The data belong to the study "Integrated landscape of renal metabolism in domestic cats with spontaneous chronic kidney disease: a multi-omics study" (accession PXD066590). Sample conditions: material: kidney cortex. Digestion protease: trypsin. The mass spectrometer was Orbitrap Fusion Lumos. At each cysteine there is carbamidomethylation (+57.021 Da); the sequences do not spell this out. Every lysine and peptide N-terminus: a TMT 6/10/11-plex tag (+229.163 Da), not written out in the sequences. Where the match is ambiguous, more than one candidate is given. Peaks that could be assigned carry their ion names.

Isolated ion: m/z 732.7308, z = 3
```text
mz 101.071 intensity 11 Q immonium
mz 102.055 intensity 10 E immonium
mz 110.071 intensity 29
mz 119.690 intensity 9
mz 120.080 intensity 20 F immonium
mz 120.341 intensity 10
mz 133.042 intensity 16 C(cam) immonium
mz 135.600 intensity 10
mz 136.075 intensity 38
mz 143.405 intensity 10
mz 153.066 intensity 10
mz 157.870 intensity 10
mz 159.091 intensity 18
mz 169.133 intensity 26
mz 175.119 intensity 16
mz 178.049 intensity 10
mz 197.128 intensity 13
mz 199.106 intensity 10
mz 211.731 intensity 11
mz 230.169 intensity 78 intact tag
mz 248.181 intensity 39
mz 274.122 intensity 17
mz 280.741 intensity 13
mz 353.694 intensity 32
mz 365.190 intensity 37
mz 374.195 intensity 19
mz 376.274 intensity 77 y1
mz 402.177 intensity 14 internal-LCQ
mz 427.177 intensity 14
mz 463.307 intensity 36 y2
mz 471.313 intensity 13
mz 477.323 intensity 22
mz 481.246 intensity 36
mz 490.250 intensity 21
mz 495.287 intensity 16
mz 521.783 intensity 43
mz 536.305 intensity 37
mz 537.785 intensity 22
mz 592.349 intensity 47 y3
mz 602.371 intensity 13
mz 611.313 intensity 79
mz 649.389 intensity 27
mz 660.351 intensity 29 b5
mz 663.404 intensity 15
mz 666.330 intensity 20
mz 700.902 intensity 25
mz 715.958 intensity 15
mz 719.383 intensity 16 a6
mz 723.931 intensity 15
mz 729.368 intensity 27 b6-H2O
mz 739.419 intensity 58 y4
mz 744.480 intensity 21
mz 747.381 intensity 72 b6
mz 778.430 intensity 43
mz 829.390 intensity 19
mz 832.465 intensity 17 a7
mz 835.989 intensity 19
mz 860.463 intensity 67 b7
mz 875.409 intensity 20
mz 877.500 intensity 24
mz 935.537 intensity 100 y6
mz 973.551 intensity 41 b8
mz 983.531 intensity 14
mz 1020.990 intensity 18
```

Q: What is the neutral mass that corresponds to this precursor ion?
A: Subtract 1.00728 from the m/z and multiply the result by 3: 2195.171 Da.

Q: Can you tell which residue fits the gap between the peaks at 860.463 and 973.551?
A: With a residue mass of 113.084, leucine or isoleucine (L/I) matches the gap of 113.088.

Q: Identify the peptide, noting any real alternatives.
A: {"SATGNSILCQPVFESK": 0.99}

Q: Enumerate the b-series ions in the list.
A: b5, b6, b7 and b8.